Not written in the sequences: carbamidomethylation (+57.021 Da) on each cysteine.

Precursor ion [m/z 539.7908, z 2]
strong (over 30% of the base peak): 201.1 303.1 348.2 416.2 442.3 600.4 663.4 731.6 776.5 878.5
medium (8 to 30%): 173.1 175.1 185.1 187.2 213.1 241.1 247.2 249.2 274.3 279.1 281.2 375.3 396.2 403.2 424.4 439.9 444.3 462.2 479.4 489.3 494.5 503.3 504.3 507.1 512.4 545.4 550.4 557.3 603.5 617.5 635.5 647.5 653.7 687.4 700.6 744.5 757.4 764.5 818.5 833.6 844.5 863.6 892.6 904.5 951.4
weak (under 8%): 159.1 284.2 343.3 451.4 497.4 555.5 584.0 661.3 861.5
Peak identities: 173.1 a2+ | 175.1 y1+ | 201.1 b2+ | 303.1 y2+ | 348.2 b3+ | 416.2 y3+ | 439.9 y7++ | 451.4 a4+ | 479.4 b4+ | 504.3 y8++ | 512.4 y4-NH3+ | 550.4 b5+ | 600.4 y5+ | 663.4 b6+ | 731.6 y6+ | 776.5 b7+ | 861.5 y7-NH3+ | 878.5 y7+ | 904.5 b8+
Sequences that fit: {"AEFMALLQR": "99%"}
Mods: none
Formula: C48H79N13O13S
Monoisotopic mass: 1077.5641 Da
Matched intensity: 58%
From protein: Hypothetical_protein_conserved (CGC20_18000, A0A3Q8ICK8)
Location: 195-203
Taxon: Leishmania donovani
Neutral mass: 1077.567 Da

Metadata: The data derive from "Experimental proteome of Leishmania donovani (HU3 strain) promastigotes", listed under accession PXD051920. The sample was taken from Leishmania donovani. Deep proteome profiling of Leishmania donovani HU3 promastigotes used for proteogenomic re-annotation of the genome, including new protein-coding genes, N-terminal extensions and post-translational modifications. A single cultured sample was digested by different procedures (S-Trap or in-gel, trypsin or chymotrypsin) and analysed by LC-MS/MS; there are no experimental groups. Sample details: strain: HU3; material: promastigote cells; time: mid-logarithmic growth phase; medium: RPMI with 10% fetal bovine serum and hemin. The protease here was trypsin. The peptides were measured on LTQ Orbitrap Velos. Expect fragment mass errors of up to 0.5 m/z.